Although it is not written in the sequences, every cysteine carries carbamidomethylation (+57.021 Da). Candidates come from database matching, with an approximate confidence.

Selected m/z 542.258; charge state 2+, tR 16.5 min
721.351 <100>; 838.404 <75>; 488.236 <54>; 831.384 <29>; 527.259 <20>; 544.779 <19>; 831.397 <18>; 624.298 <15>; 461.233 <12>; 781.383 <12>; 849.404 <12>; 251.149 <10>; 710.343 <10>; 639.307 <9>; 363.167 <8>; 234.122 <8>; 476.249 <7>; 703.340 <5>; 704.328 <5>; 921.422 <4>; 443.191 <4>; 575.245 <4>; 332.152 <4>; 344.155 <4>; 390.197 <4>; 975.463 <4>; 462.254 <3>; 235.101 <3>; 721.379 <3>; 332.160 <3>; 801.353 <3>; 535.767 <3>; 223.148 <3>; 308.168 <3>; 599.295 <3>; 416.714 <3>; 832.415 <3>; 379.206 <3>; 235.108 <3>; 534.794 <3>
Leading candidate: AYQPYAQDK (0.99)
PTMs: none
Elemental formula: C49H70N12O16
Theoretical neutral mass: 1082.5033 Da
Explained intensity: 39%
Cleavages seen: 5 of 8
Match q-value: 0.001
Protein: Homogentisate 1,2-dioxygenase (hmgA, B8H072)
Residues: 69-77
Measured neutral mass: 1082.501 Da
Stretches of unproven order: A1-Y2, Q7-K9
Fragment assignments: 390.20 (y3) | 461.23 (y4) | 624.30 (y5) | 721.35 (y6) | 849.40 (y7) | 235.11 (b2) | 363.17 (b3) | 703.34 (y6-H2O) | 704.33 (y6-NH3) | 831.40 (y7-H2O) | 443.19 (b4-NH3) | 332.16 (int PYA) | 575.25 (int PYAQD)

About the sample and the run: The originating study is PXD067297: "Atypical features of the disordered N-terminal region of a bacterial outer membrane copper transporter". The sample comes from Caulobacter vibrioides NA1000. The sample: strain: NA1000; medium: PYE. Digest: trypsin. Note that the instrument was timsTOF Pro.